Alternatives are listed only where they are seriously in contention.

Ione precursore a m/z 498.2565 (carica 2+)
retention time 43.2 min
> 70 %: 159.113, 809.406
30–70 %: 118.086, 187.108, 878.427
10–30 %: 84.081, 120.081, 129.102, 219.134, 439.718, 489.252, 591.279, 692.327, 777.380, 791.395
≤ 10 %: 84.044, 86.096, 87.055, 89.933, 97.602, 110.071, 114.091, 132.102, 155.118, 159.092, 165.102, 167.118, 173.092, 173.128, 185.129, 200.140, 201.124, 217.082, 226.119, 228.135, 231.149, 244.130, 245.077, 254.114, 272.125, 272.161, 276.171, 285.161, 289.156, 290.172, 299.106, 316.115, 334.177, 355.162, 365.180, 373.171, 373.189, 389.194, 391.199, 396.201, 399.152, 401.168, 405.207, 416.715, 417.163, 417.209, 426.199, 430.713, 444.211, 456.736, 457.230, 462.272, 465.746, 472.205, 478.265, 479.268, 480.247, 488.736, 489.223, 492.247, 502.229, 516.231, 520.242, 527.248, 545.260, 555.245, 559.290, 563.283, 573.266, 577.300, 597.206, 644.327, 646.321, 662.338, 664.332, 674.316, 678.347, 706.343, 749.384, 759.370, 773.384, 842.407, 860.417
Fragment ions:
84.04	imm E-18
84.08	imm K-17
118.09	y1
120.08	imm F
159.11	a2
173.09	AT internal
187.11	b2
201.12	y2-18
217.08	DE-28 internal
219.13	y2
244.13	KD internal
245.08	DE internal
272.16	y3-18
276.17	FK internal
289.16	b5(2+)
290.17	y3
316.12	DEA internal
334.18	b3
355.16	KDE-18 internal
373.17	KDE internal
389.19	b7(2+)
391.20	FKD internal
396.20	y7-18(2+)
405.21	y7(2+)
417.16	DEAT internal
430.71	b8-18(2+)
439.72	b8(2+)
444.21	KDEA internal
462.27	b4
489.25	precursor-18(2+)
516.23	y5-18
520.24	FKDE internal
559.29	b5-18
577.30	b5
644.33	y6-18
662.34	y6
678.35	a6
706.34	b6
749.38	a7
759.37	b7-18
777.38	b7
791.40	y7-18
809.41	y7
860.42	b8-18
878.43	b8
Putative peptide: SVFKDEATV
P(correct): 0.99
Also possible: none close
Modified residues: none
Elemental formula: C44H70N10O16
Theoretical neutral mass: 994.4971 Da
Error: +1.3 ppm
Explained intensity: 76%
Bonds covered: 7 of 8
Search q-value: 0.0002
Source protein: Ran GTPase-activating protein 1 (RANGAP1, P46060)
Position in protein: 478-486
Protein's organism: Homo sapiens
Observed mass: 994.498 Da
Residues the ladder does not order: S1-V2

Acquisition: Biological source: Homo sapiens. Sample conditions: run type: fraction series; strain: SK-N-MC expressing HLA-A*02:01; material: cells; health: Ewing sarcoma; treatment: interferon gamma; dose: 100 IU/mL; time: 24 h; extract: HLA class I peptides (bb7.2 immunoprecipitation); fraction: 9. Protease: none. Precursors were fragmented using HCD; instrument: Orbitrap Fusion.